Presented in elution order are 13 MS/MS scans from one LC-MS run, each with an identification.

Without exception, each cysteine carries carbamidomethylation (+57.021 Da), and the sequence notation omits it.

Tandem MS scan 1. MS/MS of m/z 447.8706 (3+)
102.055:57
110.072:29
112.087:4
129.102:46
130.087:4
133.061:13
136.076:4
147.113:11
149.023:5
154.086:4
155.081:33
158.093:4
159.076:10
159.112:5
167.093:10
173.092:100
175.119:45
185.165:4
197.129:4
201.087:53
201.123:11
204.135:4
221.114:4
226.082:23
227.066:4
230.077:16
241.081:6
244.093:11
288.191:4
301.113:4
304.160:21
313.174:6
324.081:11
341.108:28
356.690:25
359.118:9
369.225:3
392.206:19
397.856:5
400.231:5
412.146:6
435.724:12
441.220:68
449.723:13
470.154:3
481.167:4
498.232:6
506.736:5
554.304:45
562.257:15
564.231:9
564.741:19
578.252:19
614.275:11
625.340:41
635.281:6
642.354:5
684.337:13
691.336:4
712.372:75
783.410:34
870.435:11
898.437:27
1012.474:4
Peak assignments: 175.12: y1, 304.16: y2, 441.22: y3, 221.11: y3++, 554.30: y4, 625.34: y5, 313.17: y5++, 712.37: y6, 356.69: y6++, 783.41: y7, 392.21: y7++, 898.44: y8, 449.72: y8++, 1012.47: y9, 201.09: b2, 158.09: y1-NH3, 498.23: y9-NH3++, 562.26: y10-H2O++, 173.09: a2, 159.08: internal AS, 226.08: internal EN-H2O, 230.08: internal ND, 244.09: internal EN, 301.11: internal NDA, 341.11: internal END-H2O, 359.12: internal END, 102.06: immonium E, 110.07: immonium H, 112.09: immonium R-NH3
Peptide: AEENDASAIHER - 0.99
Molecular formula: C53H84N18O23
Calculated mass: 1340.5957 Da
Taxon: Amycolatopsis mediterranei
Neutral mass: 1340.590 Da
Stretches of unproven order: A1-E2

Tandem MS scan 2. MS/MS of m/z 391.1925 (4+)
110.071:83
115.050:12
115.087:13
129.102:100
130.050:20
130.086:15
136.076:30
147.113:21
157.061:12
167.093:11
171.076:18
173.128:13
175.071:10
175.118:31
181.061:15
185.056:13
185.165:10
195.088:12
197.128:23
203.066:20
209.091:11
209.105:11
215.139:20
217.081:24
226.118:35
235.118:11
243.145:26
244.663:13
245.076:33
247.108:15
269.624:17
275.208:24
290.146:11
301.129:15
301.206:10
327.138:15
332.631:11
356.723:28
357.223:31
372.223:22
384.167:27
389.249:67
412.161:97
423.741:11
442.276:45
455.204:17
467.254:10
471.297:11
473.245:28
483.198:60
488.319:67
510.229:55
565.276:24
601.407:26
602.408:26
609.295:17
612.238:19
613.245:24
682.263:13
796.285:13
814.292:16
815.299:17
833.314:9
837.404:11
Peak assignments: 147.11: y1, 275.21: y2, 389.25: y3, 488.32: y4, 244.66: y4++, 601.41: y5, 301.21: y5++, 129.10: y1-H2O, 130.09: y1-NH3, 372.22: y3-NH3, 471.30: y4-NH3, 356.72: y6-H2O++, 412.16: b3-H2O, 483.20: b4-H2O, 612.24: b5-H2O, 814.29: b7-H2O, 110.07: immonium H, 136.08: immonium Y, 815.30: b7-H2O isotope
Peptide: EYHAESDELVNKK - 0.90
Molecular formula: C67H104N18O25
Calculated mass: 1560.7420 Da
Taxon: Amycolatopsis mediterranei
Neutral mass: 1560.741 Da
Stretches of unproven order: E1-E8

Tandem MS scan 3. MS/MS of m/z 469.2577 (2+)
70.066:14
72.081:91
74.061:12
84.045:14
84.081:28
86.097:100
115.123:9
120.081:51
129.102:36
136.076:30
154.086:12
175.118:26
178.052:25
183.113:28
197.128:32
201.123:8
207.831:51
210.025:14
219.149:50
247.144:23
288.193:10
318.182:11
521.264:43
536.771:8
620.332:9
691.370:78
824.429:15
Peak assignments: 175.12: y1, 521.26: y5, 620.33: y6, 691.37: y7, 247.14: b2, 318.18: b3, 219.15: a2, 72.08: immonium V, 74.06: immonium T, 120.08: immonium F
Peptide: VFAVSTASR - 0.99
Molecular formula: C41H68N12O13
Calculated mass: 936.5029 Da
Taxon: Amycolatopsis mediterranei
Neutral mass: 936.501 Da
Stretches of unproven order: V1-F2, S5-S8

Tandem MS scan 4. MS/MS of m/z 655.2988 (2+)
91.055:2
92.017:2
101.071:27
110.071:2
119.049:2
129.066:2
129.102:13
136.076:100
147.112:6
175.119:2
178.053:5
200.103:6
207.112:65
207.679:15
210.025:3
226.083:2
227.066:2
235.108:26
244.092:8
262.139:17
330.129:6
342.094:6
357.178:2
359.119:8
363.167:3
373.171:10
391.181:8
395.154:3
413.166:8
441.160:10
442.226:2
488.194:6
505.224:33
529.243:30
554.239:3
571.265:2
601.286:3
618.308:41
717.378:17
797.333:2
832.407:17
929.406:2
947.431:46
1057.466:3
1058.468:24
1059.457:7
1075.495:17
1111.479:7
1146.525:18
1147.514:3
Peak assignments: 147.11: y1, 262.14: y2, 391.18: y3, 505.22: y4, 618.31: y5, 717.38: y6, 832.41: y7, 947.43: y8, 1075.50: y9, 1146.53: y10, 235.11: b2, 363.17: b3, 129.10: y1-H2O, 373.17: y3-H2O, 488.19: y4-NH3, 601.29: y5-NH3, 1058.47: y9-NH3, 529.24: y9-H2O++, 207.11: a2, 200.10: internal AQ, 244.09: internal QD, 330.13: internal DDV, 357.18: internal LNE, 359.12: internal QDD, 442.23: internal DVLN, 101.07: immonium Q, 136.08: immonium Y
Peptide: YAQDDVLNEDK - 0.99
Molecular formula: C55H84N14O23
Calculated mass: 1308.5834 Da
Taxon: Amycolatopsis mediterranei
Neutral mass: 1308.583 Da
Stretches of unproven order: none

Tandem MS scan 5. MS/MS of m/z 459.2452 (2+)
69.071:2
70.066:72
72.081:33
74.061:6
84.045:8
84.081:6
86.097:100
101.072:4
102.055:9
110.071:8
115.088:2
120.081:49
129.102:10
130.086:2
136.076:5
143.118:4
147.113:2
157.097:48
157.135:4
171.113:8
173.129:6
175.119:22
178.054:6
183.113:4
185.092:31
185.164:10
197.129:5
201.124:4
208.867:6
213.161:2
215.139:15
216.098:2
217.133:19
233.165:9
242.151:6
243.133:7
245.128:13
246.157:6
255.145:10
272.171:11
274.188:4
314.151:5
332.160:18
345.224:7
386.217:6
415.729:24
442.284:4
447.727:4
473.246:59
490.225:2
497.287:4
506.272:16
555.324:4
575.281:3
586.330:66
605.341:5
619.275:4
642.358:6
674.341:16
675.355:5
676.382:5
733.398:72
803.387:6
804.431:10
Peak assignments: 175.12: y1, 272.17: y2, 386.22: y3, 473.25: y4, 586.33: y5, 733.40: y6, 415.73: y7++, 185.09: b2, 332.16: b3, 255.15: y2-NH3, 314.15: b3-H2O, 157.10: a2, 173.13: internal LS-CO, 183.11: internal LS-H2O, 201.12: internal LS, 217.13: internal PF-CO, 245.13: internal PF, 70.07: immonium P, 86.10: immonium L/I, 120.08: immonium F
Peptide: SPFLSNPR - 0.99
Molecular formula: C41H64N12O12
Calculated mass: 916.4767 Da
Taxon: Amycolatopsis mediterranei
Neutral mass: 916.476 Da
Stretches of unproven order: none

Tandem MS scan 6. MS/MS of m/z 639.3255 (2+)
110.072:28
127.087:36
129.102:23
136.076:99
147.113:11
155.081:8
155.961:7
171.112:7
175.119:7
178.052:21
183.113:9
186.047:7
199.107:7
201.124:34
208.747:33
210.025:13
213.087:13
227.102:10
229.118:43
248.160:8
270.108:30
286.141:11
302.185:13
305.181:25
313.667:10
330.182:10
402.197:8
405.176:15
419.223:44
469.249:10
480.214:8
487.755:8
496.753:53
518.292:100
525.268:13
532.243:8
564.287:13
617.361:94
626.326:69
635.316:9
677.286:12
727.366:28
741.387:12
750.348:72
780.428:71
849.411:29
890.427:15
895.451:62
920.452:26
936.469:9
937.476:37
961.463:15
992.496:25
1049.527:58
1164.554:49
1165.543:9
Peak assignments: 147.11: y1, 248.16: y2, 305.18: y3, 419.22: y4, 518.29: y5, 617.36: y6, 780.43: y7, 895.45: y8, 992.50: y9, 496.75: y9++, 1049.53: y10, 525.27: y10++, 1164.55: y11, 229.12: b2, 286.14: b3, 129.10: y1-H2O, 402.20: y4-NH3, 487.76: y9-H2O++, 480.21: b5-H2O, 201.12: a2, 127.09: internal GP-CO, 155.08: internal GP, 213.09: internal PD, 270.11: internal DGP, 136.08: immonium Y
Peptide: LDGPDYVVNGTK - 0.99
Molecular formula: C56H88N14O20
Calculated mass: 1276.6299 Da
Taxon: Amycolatopsis mediterranei
Neutral mass: 1276.636 Da
Stretches of unproven order: none

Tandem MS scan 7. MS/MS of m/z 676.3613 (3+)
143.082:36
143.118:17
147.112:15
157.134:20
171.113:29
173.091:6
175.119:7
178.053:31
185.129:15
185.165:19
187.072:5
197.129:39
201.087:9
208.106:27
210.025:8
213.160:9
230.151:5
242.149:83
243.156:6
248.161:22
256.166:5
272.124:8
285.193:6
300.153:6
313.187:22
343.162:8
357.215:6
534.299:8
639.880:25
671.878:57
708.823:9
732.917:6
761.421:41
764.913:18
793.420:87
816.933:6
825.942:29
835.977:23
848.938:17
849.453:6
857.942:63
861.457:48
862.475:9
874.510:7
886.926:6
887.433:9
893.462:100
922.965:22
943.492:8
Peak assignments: 147.11: y1, 248.16: y2, 874.51: y8, 671.88: y13++, 764.91: y15++, 793.42: y16++, 857.94: y17++, 893.46: y18++, 143.08: b2, 242.15: b3, 313.19: b4, 230.15: y2-H2O, 639.88: y13-CH4SO++, 732.92: y15-CH4SO++, 761.42: y16-CH4SO++, 825.94: y17-CH4SO++, 848.94: y17-H2O++, 861.46: y18-CH4SO++, 285.19: a4, 143.12: internal AV-CO, 171.11: internal AV, 173.09: internal AE-CO, 185.17: internal VL-CO, 187.07: internal EG, 197.13: internal PV, 201.09: internal AE, 213.16: internal VL, 300.15: internal VAE
Peptide: AAVAEGGEPASGRPVLM(ox)GITK - 0.90
Molecular formula: C86H147N25O29S
Calculated mass: 2026.0517 Da
Taxon: Amycolatopsis mediterranei
Neutral mass: 2026.062 Da
Stretches of unproven order: G7-E8, P9-R13, P14-I19

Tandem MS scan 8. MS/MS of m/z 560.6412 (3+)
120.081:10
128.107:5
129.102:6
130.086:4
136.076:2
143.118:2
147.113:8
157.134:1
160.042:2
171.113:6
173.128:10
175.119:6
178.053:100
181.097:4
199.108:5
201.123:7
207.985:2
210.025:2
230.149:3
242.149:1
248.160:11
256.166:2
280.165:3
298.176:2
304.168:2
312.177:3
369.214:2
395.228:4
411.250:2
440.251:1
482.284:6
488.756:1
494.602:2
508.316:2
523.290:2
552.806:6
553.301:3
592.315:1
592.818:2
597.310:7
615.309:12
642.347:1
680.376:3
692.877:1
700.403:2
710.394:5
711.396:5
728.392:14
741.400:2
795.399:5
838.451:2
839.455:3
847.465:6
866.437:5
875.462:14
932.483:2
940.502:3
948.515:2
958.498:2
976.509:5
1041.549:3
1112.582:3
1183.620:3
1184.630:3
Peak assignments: 175.12: y1, 312.18: y2, 411.25: y3, 482.28: y4, 597.31: y5, 710.39: y6, 838.45: y7, 201.12: b2, 298.18: b3, 280.17: b3-H2O, 173.13: a2
Peptide: VTPTVAATTQLDAVHR - 0.99
Molecular formula: C72H122N22O24
Calculated mass: 1678.9002 Da
Taxon: Amycolatopsis mediterranei
Neutral mass: 1678.902 Da
Stretches of unproven order: V1-T2, T4-T9

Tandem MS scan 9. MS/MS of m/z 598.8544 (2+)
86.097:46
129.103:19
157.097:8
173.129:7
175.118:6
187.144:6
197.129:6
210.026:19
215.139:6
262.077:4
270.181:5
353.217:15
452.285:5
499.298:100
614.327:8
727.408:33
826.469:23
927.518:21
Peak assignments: 175.12: y1, 499.30: y4, 614.33: y5, 727.41: y6, 826.47: y7, 927.52: y8, 157.10: b2, 270.18: b3, 353.22: b4-H2O, 452.29: b5-H2O, 129.10: a2, 187.14: internal LT-CO, 197.13: internal LT-H2O, 215.14: internal LT, 86.10: immonium L/I
Peptide: GVLTVLDPNIR - 0.99
Molecular formula: C53H93N15O16
Calculated mass: 1195.6925 Da
Taxon: Amycolatopsis mediterranei
Neutral mass: 1195.694 Da
Stretches of unproven order: G1-V2, P8-I10

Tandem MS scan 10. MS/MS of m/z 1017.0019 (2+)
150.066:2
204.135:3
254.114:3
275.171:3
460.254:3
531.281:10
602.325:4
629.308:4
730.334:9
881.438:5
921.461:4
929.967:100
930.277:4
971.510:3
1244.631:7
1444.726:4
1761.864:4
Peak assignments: 204.14: y2, 275.17: y3, 460.25: y5, 531.28: y6, 602.33: y7, 971.51: y11, 1244.63: y14, 1444.73: y16, 1761.86: y19, 881.44: y19++, 929.97: y20++, 921.46: y20-NH3++, 254.11: b3-H2O
Peptide: SSPPGYSLDSANAALAAANAGK - 0.90
Molecular formula: C86H137N25O32
Calculated mass: 2031.9861 Da
Taxon: Amycolatopsis mediterranei
Neutral mass: 2031.989 Da
Stretches of unproven order: P4-Y6, S7-L8, D9-A11, N12-L15, A18-N19, G21-K22

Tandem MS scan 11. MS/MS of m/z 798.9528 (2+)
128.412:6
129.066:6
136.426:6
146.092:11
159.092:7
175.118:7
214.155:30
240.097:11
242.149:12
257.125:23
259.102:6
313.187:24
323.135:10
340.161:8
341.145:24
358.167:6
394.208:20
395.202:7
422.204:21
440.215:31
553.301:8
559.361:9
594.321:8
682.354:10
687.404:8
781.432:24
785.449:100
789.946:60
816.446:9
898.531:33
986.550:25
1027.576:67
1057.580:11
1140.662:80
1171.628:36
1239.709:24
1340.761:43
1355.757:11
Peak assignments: 175.12: y1, 559.36: y5, 785.45: y7, 898.53: y8, 1027.58: y9, 1140.66: y10, 1239.71: y11, 1340.76: y12, 257.13: b2, 358.17: b3, 240.10: b2-NH3, 340.16: b3-H2O, 341.15: b3-NH3, 440.22: b4-NH3, 553.30: b5-NH3, 682.35: b6-NH3, 789.95: prec-H2O++
Peptide: QQTVIEIPELVTAR - 0.99
Molecular formula: C70H121N19O23
Calculated mass: 1595.8883 Da
Taxon: Amycolatopsis mediterranei
Neutral mass: 1595.891 Da
Stretches of unproven order: P8-E9, L10-A13
Further peaks fit a co-eluting peptide: QIAINAGLEGGVVVEK, charge 2, m/z 798.95; its peaks: 242.15: b2, 313.19: b3, 687.40: y7, 816.45: y8, 986.55: y10, 1057.58: y11, 1171.63: y12

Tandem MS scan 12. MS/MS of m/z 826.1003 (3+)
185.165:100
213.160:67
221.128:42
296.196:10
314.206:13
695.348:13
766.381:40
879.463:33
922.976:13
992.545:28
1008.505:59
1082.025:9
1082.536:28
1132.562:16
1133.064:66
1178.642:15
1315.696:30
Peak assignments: 695.35: y6, 766.38: y7, 879.46: y8, 992.55: y9, 1178.64: y11, 1315.70: y12, 1008.51: y20++, 1132.56: y22++, 213.16: b2, 314.21: b3, 296.20: b3-H2O, 185.17: a2
Peptide: VITFGDGSEIAAHSVILASGVNYR - 0.90
Molecular formula: C110H174N30O35
Calculated mass: 2475.2758 Da
Taxon: Amycolatopsis mediterranei
Neutral mass: 2475.279 Da
Stretches of unproven order: V1-I2, G5-A12, S14-V15, S19-R24

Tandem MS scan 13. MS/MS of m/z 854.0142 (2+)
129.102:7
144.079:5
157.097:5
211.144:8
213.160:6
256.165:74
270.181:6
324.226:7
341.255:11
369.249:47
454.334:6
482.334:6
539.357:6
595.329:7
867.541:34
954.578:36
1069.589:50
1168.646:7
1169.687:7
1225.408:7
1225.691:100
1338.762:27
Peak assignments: 867.54: y9, 954.58: y10, 1069.59: y11, 1225.69: y13, 1338.76: y14, 157.10: b2, 256.17: b3, 369.25: b4, 482.33: b5, 539.36: b6, 129.10: a2, 341.26: a4, 213.16: internal VL, 270.18: internal LGV
Peptide: GVVLLGVDSPVIAAAVAR - 0.90
Molecular formula: C77H135N21O22
Calculated mass: 1706.0091 Da
Taxon: Amycolatopsis mediterranei
Neutral mass: 1706.014 Da
Stretches of unproven order: G1-V2, P10-R18

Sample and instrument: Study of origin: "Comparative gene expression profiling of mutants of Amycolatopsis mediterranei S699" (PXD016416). The specimen is from Amycolatopsis mediterranei S699. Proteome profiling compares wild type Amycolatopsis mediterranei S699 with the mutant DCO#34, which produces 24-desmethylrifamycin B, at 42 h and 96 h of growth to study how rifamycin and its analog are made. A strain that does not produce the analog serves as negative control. The sample: material: cells. Proteolysis: trypsin. The data come from Q Exactive.